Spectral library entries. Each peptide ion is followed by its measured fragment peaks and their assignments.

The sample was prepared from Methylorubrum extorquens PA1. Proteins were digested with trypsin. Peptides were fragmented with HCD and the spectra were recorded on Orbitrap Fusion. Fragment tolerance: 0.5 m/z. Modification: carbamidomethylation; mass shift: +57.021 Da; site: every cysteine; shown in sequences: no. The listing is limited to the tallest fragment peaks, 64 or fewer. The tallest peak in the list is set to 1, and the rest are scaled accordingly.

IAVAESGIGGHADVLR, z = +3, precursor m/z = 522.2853
#1 120.0 [0.085]
#2 129.1 [0.083]
#3 136.0 [0.117]
#4 143.2 [0.200]
#5 144.0 [0.067]
#6 147.3 [0.111]
#7 157.1 [0.401] "a2 or y1-H2O"
#8 171.1 [0.159]
#9 172.0 [0.124]
#10 175.2 [0.105] "y1"
#11 185.1 [0.625] "b2"
#12 192.3 [0.079]
#13 201.2 [0.101]
#14 213.1 [0.060]
#15 217.1 [0.153]
#16 237.1 [0.956]
#17 238.1 [0.128]
#18 239.1 [0.121]
#19 245.1 [0.081]
#20 260.1 [0.059]
#21 265.2 [0.245]
#22 266.0 [0.060]
#23 284.1 [0.072] "b3"
#24 387.5 [0.123] "y3"
#25 412.7 [0.206] "y8²⁺"
#26 413.3 [0.075]
#27 469.4 [0.179] "y9²⁺"
#28 479.4 [0.096]
#29 485.3 [0.072] "y4-NH3"
#30 497.8 [0.148] "y10²⁺"
#31 498.5 [0.100]
#32 504.6 [0.122]
#33 529.0 [0.285]
#34 541.5 [0.323] "y11²⁺"
#35 542.1 [0.138]
#36 573.5 [0.177] "y5"
#37 585.4 [0.306]
#38 586.1 [0.184]
#39 594.5 [0.064]
#40 597.1 [0.298] "y12-H2O²⁺"
#41 600.5 [0.080] "a7"
#42 606.2 [0.434] "y12²⁺"
#43 624.1 [0.068]
#44 632.4 [0.087]
#45 641.6 [0.591] "y13²⁺"
#46 642.7 [0.117]
#47 651.1 [1.000]
#48 681.9 [0.088]
#49 691.0 [0.324] "y14²⁺"
#50 691.9 [0.119]
#51 710.7 [0.112] "y6"
#52 724.5 [0.218]
#53 726.5 [0.141] "y15²⁺"
#54 732.6 [0.109]
#55 767.6 [0.184] "y7"
#56 807.1 [0.064]
#57 824.6 [0.576] "y8"
#58 825.6 [0.126] "y8+i"
#59 910.7 [0.064]
#60 957.7 [0.134]
#61 994.7 [0.124] "y10"
#62 1081.9 [0.096] "y11"
#63 1082.7 [0.075] "y11+i"
#64 1154.7 [0.084]
Confidence: 99%

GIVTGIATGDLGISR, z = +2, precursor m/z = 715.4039
#1 120.1 [0.098]
#2 143.1 [0.339] "a2"
#3 171.0 [0.304] "b2"
#4 173.1 [0.117]
#5 201.2 [0.071]
#6 225.2 [0.134]
#7 262.1 [0.108] "y2"
#8 270.3 [0.155] "b3"
#9 272.1 [0.104]
#10 311.3 [0.128]
#11 326.1 [0.124]
#12 329.1 [0.201]
#13 343.3 [0.309]
#14 365.1 [0.081]
#15 371.5 [0.198] "b4"
#16 383.2 [0.072]
#17 386.3 [0.121]
#18 400.2 [0.086]
#19 411.3 [0.081]
#20 412.3 [0.082]
#21 414.3 [0.192] "y4-H2O"
#22 424.2 [0.102]
#23 426.3 [0.073]
#24 428.2 [0.249] "b5"
#25 431.2 [0.104]
#26 432.3 [0.168] "y4"
#27 442.3 [0.132]
#28 468.5 [0.073]
#29 471.4 [0.101]
#30 476.5 [0.172]
#31 477.2 [0.189]
#32 496.2 [0.095]
#33 499.3 [0.130]
#34 508.4 [0.090]
#35 513.4 [0.314] "a6"
#36 523.4 [0.186] "b6-H2O"
#37 541.4 [0.071] "b6"
#38 545.5 [0.381] "y5"
#39 571.9 [0.283]
#40 572.7 [0.072]
#41 581.2 [0.099] "y12²⁺"
#42 584.7 [0.174]
#43 610.2 [0.077]
#44 612.7 [0.221] "b7"
#45 621.4 [0.166]
#46 628.4 [0.146]
#47 630.2 [0.157]
#48 697.6 [0.092]
#49 707.2 [0.074]
#50 717.6 [0.645] "y7"
#51 777.8 [0.083]
#52 795.4 [0.070]
#53 818.6 [0.605] "y8"
#54 871.6 [0.162] "y9-H2O"
#55 872.6 [0.120]
#56 889.6 [1.000] "y9"
#57 890.7 [0.159] "y9+i"
#58 916.5 [0.087]
#59 952.6 [0.404]
#60 954.0 [0.080]
#61 1002.7 [0.334] "y10"
#62 1059.6 [0.370] "y11"
#63 1060.7 [0.197] "y11+i"
#64 1160.9 [0.223] "y12"
Confidence: 99%

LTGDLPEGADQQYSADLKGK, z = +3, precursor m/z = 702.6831
#1 129.0 [0.072]
#2 142.2 [0.170]
#3 143.1 [0.066]
#4 152.0 [0.102]
#5 185.3 [0.054]
#6 187.2 [0.304] "a2"
#7 197.1 [0.051]
#8 215.2 [0.336] "b2"
#9 227.1 [0.092]
#10 274.1 [0.185]
#11 332.3 [0.099] "y3"
#12 343.7 [0.072]
#13 363.5 [0.059]
#14 369.2 [0.090] "b4-H2O"
#15 384.4 [0.066]
#16 387.3 [0.224] "b4"
#17 393.1 [0.076]
#18 445.4 [0.178] "y4"
#19 455.3 [0.088]
#20 470.4 [0.109]
#21 472.4 [0.118] "a5"
#22 482.3 [0.051] "b5-H2O"
#23 497.5 [0.052]
#24 500.5 [0.117] "b5"
#25 560.6 [0.075]
#26 561.4 [0.059]
#27 588.3 [0.066]
#28 595.6 [0.059]
#29 599.7 [0.054]
#30 643.5 [0.056]
#31 651.7 [0.060]
#32 654.8 [0.067]
#33 671.4 [0.058]
#34 676.2 [0.070]
#35 690.8 [0.192] "y13²⁺"
#36 691.5 [0.111]
#37 697.0 [0.051]
#38 715.4 [0.060]
#39 718.7 [0.079]
#40 720.0 [0.074]
#41 732.6 [0.060]
#42 755.9 [0.095]
#43 786.5 [0.061]
#44 789.3 [0.064]
#45 790.5 [0.083]
#46 795.4 [0.086]
#47 804.3 [1.000] "y15²⁺"
#48 805.2 [0.094]
#49 860.7 [0.138] "y16²⁺"
#50 861.5 [0.058]
#51 869.4 [0.059]
#52 881.6 [0.057] "y8"
#53 882.6 [0.054]
#54 904.7 [0.094]
#55 909.8 [0.084]
#56 918.9 [0.104]
#57 933.2 [0.072]
#58 937.6 [0.075]
#59 946.7 [0.280] "y18²⁺"
#60 947.7 [0.062]
#61 992.7 [0.050]
#62 997.3 [0.207] "y19²⁺"
#63 1004.3 [0.058]
#64 1010.8 [0.053]
Confidence: 99%

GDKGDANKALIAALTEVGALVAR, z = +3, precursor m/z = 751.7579
#1 157.1 [0.309]
#2 159.0 [0.287]
#3 199.2 [0.782]
#4 246.0 [0.453] "y2"
#5 369.3 [0.264]
#6 384.9 [0.240]
#7 389.3 [0.276]
#8 400.2 [0.351]
#9 430.4 [0.255]
#10 458.3 [0.477] "y4"
#11 460.4 [0.528]
#12 461.2 [0.233]
#13 473.3 [0.232] "b5"
#14 509.5 [0.287]
#15 519.8 [0.272]
#16 521.9 [0.244]
#17 530.7 [0.362]
#18 542.4 [0.402] "b11²⁺"
#19 546.6 [0.272]
#20 547.9 [0.312]
#21 551.2 [0.566]
#22 557.6 [0.299]
#23 566.4 [0.333]
#24 567.3 [0.287]
#25 569.2 [0.247]
#26 573.6 [0.483]
#27 578.0 [0.280] "b12²⁺"
#28 581.9 [0.255]
#29 583.5 [0.364]
#30 586.5 [0.687] "y6"
#31 594.1 [0.251]
#32 599.2 [1.000]
#33 613.8 [0.418] "b13²⁺"
#34 628.8 [0.256]
#35 629.6 [0.237]
#36 634.3 [0.401]
#37 642.6 [0.349] "y13²⁺"
#38 661.1 [0.398]
#39 685.6 [0.745] "y7"
#40 704.5 [0.292]
#41 707.9 [0.245]
#42 712.5 [0.321]
#43 719.5 [0.235]
#44 748.1 [0.266]
#45 759.9 [0.230]
#46 761.6 [0.224]
#47 763.1 [0.435]
#48 763.8 [0.279]
#49 786.0 [0.661]
#50 787.2 [0.260]
#51 796.2 [0.228]
#52 837.9 [0.224]
#53 855.1 [0.283]
#54 871.6 [0.252]
#55 915.7 [0.480] "y9"
#56 917.7 [0.332]
#57 929.5 [0.400]
#58 971.1 [0.253]
#59 976.6 [0.274]
#60 994.9 [0.274]
#61 1071.8 [0.277]
#62 1099.8 [0.507] "y11"
#63 1198.8 [0.250]
#64 1225.7 [0.265] "b13"
Confidence: 99%

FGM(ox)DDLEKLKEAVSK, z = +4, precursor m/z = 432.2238
#1 120.1 [1.000] "imm(F)"
#2 121.1 [0.100]
#3 124.1 [0.089]
#4 129.1 [0.199] "y1-H2O"
#5 130.1 [0.092]
#6 131.0 [0.043]
#7 133.1 [0.047]
#8 141.0 [0.064]
#9 143.1 [0.072]
#10 159.1 [0.039]
#11 175.0 [0.051]
#12 197.2 [0.042]
#13 199.1 [0.045]
#14 201.1 [0.058]
#15 202.1 [0.050]
#16 205.2 [0.103] "b2"
#17 232.1 [0.039]
#18 234.2 [0.133] "y2"
#19 263.0 [0.046]
#20 264.6 [0.040]
#21 284.3 [0.070]
#22 285.2 [0.080]
#23 319.1 [0.052]
#24 322.2 [0.042]
#25 331.6 [0.049]
#26 333.1 [0.085]
#27 345.0 [0.048]
#28 371.2 [0.064]
#29 372.4 [0.047]
#30 378.3 [0.051]
#31 386.3 [0.057] "y4-H2O"
#32 402.6 [0.054]
#33 404.3 [0.079] "y4"
#34 420.6 [0.048]
#35 451.7 [0.064]
#36 459.1 [0.072]
#37 474.7 [0.053]
#38 480.8 [0.061]
#39 481.8 [0.040]
#40 484.7 [0.039]
#41 486.7 [0.148]
#42 493.6 [0.058]
#43 499.5 [0.090]
#44 505.8 [0.321]
#45 508.2 [0.068]
#46 516.8 [0.079]
#47 527.3 [0.114] "y14³⁺ or b14³⁺"
#48 533.4 [0.107] "y5"
#49 537.4 [0.054]
#50 547.3 [0.057]
#51 553.8 [0.042]
#52 556.7 [0.071]
#53 579.5 [0.051]
#54 620.3 [0.040]
#55 630.5 [0.082] "y11²⁺"
#56 631.5 [0.045]
#57 661.6 [0.110] "y6"
#58 670.8 [0.042]
#59 677.4 [0.048]
#60 679.5 [0.046]
#61 688.1 [0.198] "y12²⁺"
#62 688.9 [0.117]
#63 692.7 [0.052]
#64 774.5 [0.043] "y7"
Confidence: 99%

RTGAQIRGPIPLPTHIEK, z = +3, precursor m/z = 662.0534
#1 148.1 [0.128]
#2 258.1 [0.145]
#3 276.3 [0.136] "y2"
#4 319.1 [0.271]
#5 362.2 [0.142]
#6 385.2 [0.114]
#7 389.3 [0.304] "y3"
#8 392.3 [0.312] "b7²⁺"
#9 402.3 [0.206]
#10 403.4 [0.119]
#11 412.5 [0.133]
#12 443.0 [0.110]
#13 503.6 [0.131]
#14 515.4 [0.136]
#15 516.3 [0.125]
#16 517.7 [0.121]
#17 519.6 [0.157]
#18 523.4 [0.165]
#19 526.6 [0.398]
#20 527.3 [0.137]
#21 532.9 [0.737] "b15³⁺"
#22 533.7 [0.155]
#23 547.4 [0.228]
#24 570.7 [0.442]
#25 582.2 [0.124]
#26 604.5 [0.182]
#27 608.6 [0.179]
#28 613.5 [1.000] "b17³⁺"
#29 619.6 [0.256]
#30 627.2 [0.111] "y5 or b6"
#31 629.2 [0.156]
#32 631.1 [0.212] "b12²⁺"
#33 644.9 [0.177]
#34 648.4 [0.126]
#35 653.3 [0.161]
#36 656.4 [0.825] "prec-H2O³⁺"
#37 657.1 [0.398]
#38 678.7 [0.113]
#39 708.3 [0.187]
#40 713.8 [0.180]
#41 716.8 [0.167]
#42 719.5 [0.154]
#43 721.6 [0.226]
#44 724.7 [0.156]
#45 726.1 [0.223]
#46 730.3 [0.954] "b14²⁺"
#47 731.3 [0.201]
#48 745.7 [0.267]
#49 754.5 [0.569]
#50 755.5 [0.164]
#51 764.4 [0.129]
#52 780.9 [0.134]
#53 782.4 [0.146]
#54 784.7 [0.167]
#55 788.5 [0.118]
#56 791.1 [0.112]
#57 798.7 [0.432] "b15²⁺"
#58 799.6 [0.178]
#59 841.8 [0.179]
#60 855.3 [0.340] "b16²⁺"
#61 864.1 [0.118] "y16²⁺"
#62 914.9 [0.139] "y17²⁺"
#63 919.9 [0.312] "b17²⁺"
#64 928.8 [0.128]
Confidence: 99%